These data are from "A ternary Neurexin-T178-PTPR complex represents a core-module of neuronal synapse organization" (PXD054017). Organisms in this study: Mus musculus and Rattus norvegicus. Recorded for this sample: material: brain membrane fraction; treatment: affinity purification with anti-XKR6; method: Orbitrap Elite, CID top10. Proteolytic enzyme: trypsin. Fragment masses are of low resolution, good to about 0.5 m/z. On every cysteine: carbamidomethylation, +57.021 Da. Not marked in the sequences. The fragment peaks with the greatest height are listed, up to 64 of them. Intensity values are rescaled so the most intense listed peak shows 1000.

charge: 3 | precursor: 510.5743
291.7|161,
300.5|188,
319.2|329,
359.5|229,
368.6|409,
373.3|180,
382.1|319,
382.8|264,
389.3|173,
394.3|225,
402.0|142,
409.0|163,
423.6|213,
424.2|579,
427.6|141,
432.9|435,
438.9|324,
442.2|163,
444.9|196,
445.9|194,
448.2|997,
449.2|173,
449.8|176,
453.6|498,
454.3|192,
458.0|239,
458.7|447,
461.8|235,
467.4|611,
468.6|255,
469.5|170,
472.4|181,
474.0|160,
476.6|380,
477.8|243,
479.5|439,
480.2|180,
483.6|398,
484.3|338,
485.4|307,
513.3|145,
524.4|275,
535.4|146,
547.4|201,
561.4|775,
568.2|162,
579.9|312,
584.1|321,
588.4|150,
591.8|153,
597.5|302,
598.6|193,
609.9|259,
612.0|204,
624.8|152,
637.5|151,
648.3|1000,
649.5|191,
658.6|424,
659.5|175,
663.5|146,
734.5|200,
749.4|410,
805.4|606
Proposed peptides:
1) QQHHSYTSLESRG, 99%
Modifications: none; Formula: C63H96N22O23; Calculated monoisotopic mass: 1528.7019 Da; Precursor error: -0.5 ppm; Share of listed intensity explained: 22%; Bond coverage: 6 of 12; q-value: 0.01; Protein match: Protein lin-7 homolog B (Lin7b, O88951); Protein positions: 195-207; Species: Mus musculus; Precursor neutral mass: 1528.701 Da; Residues whose order the peaks leave open: H3-Y6, S11-G13
Fragment annotation:
319.2	y3+
448.2	y4+
449.2	y4+ 13C
513.3	b4-H2O+
561.4	y5+
637.5	y11++
648.3	y6+
649.5	y6+ 13C
749.4	y7+